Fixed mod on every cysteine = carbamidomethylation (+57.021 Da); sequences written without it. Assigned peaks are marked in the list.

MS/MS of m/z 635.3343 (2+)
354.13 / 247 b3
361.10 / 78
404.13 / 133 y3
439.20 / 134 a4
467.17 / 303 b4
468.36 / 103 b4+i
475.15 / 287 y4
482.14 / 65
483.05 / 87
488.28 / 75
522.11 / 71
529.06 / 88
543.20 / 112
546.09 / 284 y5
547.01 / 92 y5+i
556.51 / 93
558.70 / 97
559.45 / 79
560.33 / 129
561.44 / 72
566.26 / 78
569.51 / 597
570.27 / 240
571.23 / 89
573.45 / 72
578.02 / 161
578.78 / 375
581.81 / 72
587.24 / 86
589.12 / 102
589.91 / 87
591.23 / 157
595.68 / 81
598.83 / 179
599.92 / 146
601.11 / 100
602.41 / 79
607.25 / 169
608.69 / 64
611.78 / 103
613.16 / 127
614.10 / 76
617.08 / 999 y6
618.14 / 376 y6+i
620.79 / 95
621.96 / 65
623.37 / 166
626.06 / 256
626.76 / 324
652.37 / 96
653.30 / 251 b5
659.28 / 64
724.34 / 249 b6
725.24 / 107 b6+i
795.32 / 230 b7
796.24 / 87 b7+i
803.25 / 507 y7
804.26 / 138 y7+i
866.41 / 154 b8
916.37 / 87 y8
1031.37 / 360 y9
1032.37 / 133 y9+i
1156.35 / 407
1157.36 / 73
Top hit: [Delta:H(2)C(2)]-VIDIWAAANDR
Assignment confidence: very likely, 90%
Monoisotopic mass: 1268.6513 Da
Error: +2.1 ppm
Explained intensity: 47%
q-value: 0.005
Protein: DNA-directed RNA polymerase subunit beta' (rpoC, P0A8T8)
Stretches of unproven order: V1-I2, N9-R11

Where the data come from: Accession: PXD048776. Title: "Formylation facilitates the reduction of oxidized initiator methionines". Biological source: Escherichia coli. The proteins were cleaved with trypsin. Fragmentation technique: CID. Fragment tolerance: 0.5 m/z.